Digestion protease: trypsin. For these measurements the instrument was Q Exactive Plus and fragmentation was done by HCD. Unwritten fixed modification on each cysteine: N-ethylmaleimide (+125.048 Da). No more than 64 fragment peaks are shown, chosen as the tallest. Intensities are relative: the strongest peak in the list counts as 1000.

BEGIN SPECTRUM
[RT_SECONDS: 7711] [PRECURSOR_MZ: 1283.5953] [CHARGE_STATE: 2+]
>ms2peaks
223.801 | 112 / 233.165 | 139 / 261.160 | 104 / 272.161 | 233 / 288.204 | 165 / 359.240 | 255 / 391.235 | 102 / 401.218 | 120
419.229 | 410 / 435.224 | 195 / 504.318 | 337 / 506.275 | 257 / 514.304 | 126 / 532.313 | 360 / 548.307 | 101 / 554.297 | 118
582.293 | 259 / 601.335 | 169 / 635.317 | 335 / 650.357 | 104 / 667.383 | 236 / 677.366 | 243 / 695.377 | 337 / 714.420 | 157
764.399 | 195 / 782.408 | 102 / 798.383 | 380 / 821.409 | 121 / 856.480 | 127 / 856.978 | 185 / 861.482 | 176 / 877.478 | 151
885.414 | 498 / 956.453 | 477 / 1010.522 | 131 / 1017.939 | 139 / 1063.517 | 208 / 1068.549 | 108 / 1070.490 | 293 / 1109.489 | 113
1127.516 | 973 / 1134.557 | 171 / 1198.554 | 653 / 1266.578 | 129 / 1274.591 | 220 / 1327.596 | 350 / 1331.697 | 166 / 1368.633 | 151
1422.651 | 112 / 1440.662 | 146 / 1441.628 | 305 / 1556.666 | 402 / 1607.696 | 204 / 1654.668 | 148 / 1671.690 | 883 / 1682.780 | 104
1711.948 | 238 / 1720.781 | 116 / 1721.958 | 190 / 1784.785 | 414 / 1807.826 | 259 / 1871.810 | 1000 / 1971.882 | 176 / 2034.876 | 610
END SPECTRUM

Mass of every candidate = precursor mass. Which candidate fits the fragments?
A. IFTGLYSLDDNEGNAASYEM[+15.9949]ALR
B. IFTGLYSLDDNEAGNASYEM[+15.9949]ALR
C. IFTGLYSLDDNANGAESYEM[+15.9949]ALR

Answer: B (IFTGLYSLDDNEAGNASYEM[+15.9949]ALR). Matched b and y ions: 23 for A, 25 for B and 20 for C.

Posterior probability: 99%
Peak assignments: a2 (233.165), b2 (261.160), internal TGL (272.161), y2 (288.204), y3 (359.240), a4 (391.235), b4-H2O (401.218), b4 (419.229), internal TGLY (435.224), a5 (504.318), y4 (506.275), b5-H2O (514.304), b5 (532.313), y5 (635.317), a6 (667.383), b6-H2O (677.366), b6 (695.377), b7-H2O (764.399), b7 (782.408), y6 (798.383), b8-H2O (877.478), y7 (885.414), y8 (956.453), b9 (1010.522), y18++ (1017.939), y10-CH4SO (1063.517), y9 (1070.490), y10 (1127.516), y11-CH4SO (1134.557), y11 (1198.554), p-H2O++ (1274.591), y12 (1327.596), b12 (1368.633), b13-NH3 (1422.651), y13 (1441.628), y14 (1556.666), y15-CH4SO (1607.696), y15-NH3 (1654.668), y15 (1671.690), y16-CH4SO (1720.781), y16 (1784.785), y17 (1871.810), y18 (2034.876)